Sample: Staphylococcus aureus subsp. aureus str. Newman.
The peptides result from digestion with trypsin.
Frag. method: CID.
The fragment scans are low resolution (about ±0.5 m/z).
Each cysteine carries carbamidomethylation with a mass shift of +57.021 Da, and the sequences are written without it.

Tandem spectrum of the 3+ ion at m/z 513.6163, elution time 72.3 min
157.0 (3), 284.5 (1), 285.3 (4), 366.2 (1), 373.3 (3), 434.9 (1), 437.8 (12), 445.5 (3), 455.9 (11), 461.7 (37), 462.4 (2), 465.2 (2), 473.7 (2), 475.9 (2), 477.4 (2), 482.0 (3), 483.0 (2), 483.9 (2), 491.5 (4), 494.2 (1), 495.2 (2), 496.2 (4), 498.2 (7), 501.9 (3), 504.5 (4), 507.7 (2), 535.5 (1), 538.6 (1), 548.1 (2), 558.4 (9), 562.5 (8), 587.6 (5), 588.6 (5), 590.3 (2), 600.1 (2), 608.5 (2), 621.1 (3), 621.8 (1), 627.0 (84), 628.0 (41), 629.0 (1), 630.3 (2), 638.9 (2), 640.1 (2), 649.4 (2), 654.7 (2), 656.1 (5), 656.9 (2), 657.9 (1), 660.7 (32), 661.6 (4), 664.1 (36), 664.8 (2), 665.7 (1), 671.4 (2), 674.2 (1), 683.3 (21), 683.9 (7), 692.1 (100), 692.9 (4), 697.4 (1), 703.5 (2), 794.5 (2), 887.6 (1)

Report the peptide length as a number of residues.
14 amino acid residues.

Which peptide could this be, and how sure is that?
1. GVQMVHESLINALK: 0.99

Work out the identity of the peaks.
558.4	y5
562.5	y10++
692.1	y12++ +QM
461.7	y12+++
157.0	b2 +GV
285.3	b3 +Q
491.5	b9++
455.9	y12-H2O+++
498.2	b5-NH3
683.3	y12-H2O++ or y12-NH3++
507.7	p-H2O+++